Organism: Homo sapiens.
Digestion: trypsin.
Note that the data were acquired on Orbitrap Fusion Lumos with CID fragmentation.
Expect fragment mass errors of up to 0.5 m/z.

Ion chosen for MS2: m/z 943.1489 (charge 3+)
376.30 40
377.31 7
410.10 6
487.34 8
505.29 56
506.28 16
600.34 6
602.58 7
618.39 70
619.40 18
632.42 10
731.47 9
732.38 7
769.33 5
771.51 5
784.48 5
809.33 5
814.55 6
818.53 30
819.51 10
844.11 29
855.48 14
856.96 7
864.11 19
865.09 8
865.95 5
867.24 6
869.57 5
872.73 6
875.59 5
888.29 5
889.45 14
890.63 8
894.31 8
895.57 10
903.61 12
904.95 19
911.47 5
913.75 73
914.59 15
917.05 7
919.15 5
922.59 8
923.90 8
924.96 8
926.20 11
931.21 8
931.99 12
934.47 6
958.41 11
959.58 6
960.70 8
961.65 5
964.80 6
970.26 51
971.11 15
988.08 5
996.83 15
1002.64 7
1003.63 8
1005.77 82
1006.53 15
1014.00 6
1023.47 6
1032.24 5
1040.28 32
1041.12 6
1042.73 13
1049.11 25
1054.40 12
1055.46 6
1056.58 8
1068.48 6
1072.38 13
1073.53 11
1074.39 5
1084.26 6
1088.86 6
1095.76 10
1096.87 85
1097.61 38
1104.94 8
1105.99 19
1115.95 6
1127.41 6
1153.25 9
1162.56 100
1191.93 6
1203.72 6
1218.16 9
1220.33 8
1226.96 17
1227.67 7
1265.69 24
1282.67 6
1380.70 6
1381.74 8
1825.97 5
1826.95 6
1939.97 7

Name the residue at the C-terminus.
Lysine, symbol K.

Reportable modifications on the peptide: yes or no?
Yes, the following: oxidation on M1, carbamidomethylation on C6 and a TMT 6/10/11-plex tag on K23.

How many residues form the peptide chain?
The peptide is 23 residues long.

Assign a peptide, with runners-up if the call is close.
M[+15.9949]VYSTC[+57.0215]SLNPIEDEAVIASLLEK[+229.1629] (near certain)

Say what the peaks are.
376.30 = y1, 505.29 = y2, 618.39 = y3, 731.47 = y4, 818.53 = y5, 889.45 = y6, 1002.64 = y7, 410.10 = b3, 958.41 = b8, 1072.38 = b9, 864.11 = b15^2, 913.75 = b16^2, 970.26 = b17^2, 1005.77 = b18^2, 1049.11 = b19^2, 1105.99 = b20^2, 1162.56 = b21^2, 1226.96 = b22^2, 487.34 = y2-H2O, 600.34 = y3-H2O, 869.57 = y14-H2O^2, 1054.40 = b9-H2O, 1040.28 = b19-H2O^2, 1096.87 = b20-H2O^2, 1153.25 = b21-H2O^2, 377.31 = y1+i, 506.28 = y2+i, 619.40 = y3+i, 819.51 = y5+i, 890.63 = y6+i, 959.58 = b8+i, 1073.53 = b9+i

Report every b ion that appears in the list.
b3, b8, b9, b15, b16, b17, b18, b19, b20, b21 and b22.

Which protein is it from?
RNA cytosine C(5)-methyltransferase NSUN2 (NSUN2, Q08J23), residues 316 to 338.

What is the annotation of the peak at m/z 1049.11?
Identity of m/z 1049.11: b19^2 - the first 19 residues (MVYSTCSLNPIEDEAVIAS), charge 2+.